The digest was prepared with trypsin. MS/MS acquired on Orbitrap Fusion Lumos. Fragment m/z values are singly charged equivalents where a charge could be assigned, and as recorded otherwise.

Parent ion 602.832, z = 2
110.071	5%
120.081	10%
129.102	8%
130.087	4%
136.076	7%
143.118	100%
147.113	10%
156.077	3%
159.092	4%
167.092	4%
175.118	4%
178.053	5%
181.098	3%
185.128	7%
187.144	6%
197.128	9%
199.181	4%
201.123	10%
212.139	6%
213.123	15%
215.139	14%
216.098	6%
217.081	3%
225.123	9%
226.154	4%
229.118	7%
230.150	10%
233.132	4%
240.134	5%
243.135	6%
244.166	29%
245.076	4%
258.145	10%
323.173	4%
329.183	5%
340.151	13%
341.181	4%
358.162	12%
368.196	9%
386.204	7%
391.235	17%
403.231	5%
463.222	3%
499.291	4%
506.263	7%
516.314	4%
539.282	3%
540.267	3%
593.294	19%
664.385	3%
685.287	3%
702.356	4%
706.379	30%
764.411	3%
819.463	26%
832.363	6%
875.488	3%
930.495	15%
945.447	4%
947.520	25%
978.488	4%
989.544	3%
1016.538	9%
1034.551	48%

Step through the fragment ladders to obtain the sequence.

The precursor is at m/z 602.832, its charge is 2+, and its neutral mass is 1203.649 Da.

Starting from water plus a proton (19.018), the y series reads from the C-terminus:
y1 147.113: +128.095 = K
y2 244.166: +97.053 = P
y3 391.235: +147.069 = F
y4 506.263: +115.028 = D
y5 593.294: +87.031 = S
y6 706.379: +113.085 = L/I
y7 819.463: +113.084 = L/I
y8 947.520: +128.057 = Q
y9 1034.551: +87.031 = S
Gap between the last y ion and the whole peptide (MH+): 170.11 = L/I with the terminal +57.02

Beginning at a proton (1.007), read the b ions from the N-terminus:
b2 258.145: +257.138 = a mass that would fit E + K, or R + T
b3 386.204: +128.059 = Q
b4 499.291: +113.087 = L/I

The peptide matched here is (+57.02)-LSQILSDFPK; its mass is calculated as 1203.650 Da. The steps do not tell L from I, so the letters chosen there are not shown by the ladders.

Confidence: strong
Explained peaks: 120.081 -> imm(F), 129.102 -> y1-18, 130.087 -> y1-17, 143.118 -> a1, 147.113 -> y1, 201.123 -> internal-LS, 216.098 -> internal-SQ, 226.154 -> y2-18, 230.150 -> a2, 240.134 -> b2-18, 244.166 -> y2, 258.145 -> b2, 329.183 -> internal-SQI, 368.196 -> b3-18, 386.204 -> b3, 391.235 -> y3, 463.222 -> internal-LSDF, 499.291 -> b4, 506.263 -> y4, 593.294 -> y5, 706.379 -> y6, 819.463 -> y7, 930.495 -> y8-17, 947.520 -> y8, 1016.538 -> y9-18, 1034.551 -> y9